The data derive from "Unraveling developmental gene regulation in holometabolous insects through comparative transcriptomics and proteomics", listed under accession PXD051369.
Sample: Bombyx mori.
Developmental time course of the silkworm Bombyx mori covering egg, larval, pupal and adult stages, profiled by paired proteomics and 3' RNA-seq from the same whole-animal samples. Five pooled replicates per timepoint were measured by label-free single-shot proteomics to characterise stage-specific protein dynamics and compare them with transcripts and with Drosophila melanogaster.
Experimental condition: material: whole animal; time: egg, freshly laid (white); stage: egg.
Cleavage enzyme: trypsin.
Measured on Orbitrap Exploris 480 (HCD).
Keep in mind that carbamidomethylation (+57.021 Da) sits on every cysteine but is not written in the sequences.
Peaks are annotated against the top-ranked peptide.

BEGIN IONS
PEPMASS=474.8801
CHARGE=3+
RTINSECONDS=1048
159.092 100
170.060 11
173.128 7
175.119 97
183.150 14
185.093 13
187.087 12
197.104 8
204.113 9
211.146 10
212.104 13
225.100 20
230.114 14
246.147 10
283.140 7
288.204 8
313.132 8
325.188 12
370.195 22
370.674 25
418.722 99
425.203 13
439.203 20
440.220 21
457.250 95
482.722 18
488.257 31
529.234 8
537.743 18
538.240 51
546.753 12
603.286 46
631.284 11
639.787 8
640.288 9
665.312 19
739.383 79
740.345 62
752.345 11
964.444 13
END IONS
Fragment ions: 175.119: y1 +R; 488.257: y4 +ANQ; 603.286: y5 +D; 740.345: y6 +H; 370.674: y6^2; 439.203: y7^2 +H; 964.444: y8 +S; 482.722: y8^2; 546.753: y9^2 +Q; 639.787: y10^2 +W; 537.743: y9-H2O^2; 538.240: y9-NH3^2; 631.284: y10-NH3^2; 313.132: b3-H2O; 197.104: internal SH-CO; 225.100: internal SH; 159.092: imm. W; 640.288: y10^2 isotope
Best hit: GSWQSHHDANQR
Assignment confidence: confident, 99%
Modified residues: none
Formula: C58H83N23O20
Monoisotopic mass: 1421.6185 Da
Error: -0.0 ppm
Intensity explained: 52%
Bond coverage: 8 of 11
Source protein: Deltamethrin resistance protein prag01 domain-containing protein (A0A8R1WI33)
Protein positions: 38-49
Protein's organism: Bombyx mori
Precursor neutral mass: 1421.618 Da
Order taken from the database: G1-S2, A9-Q11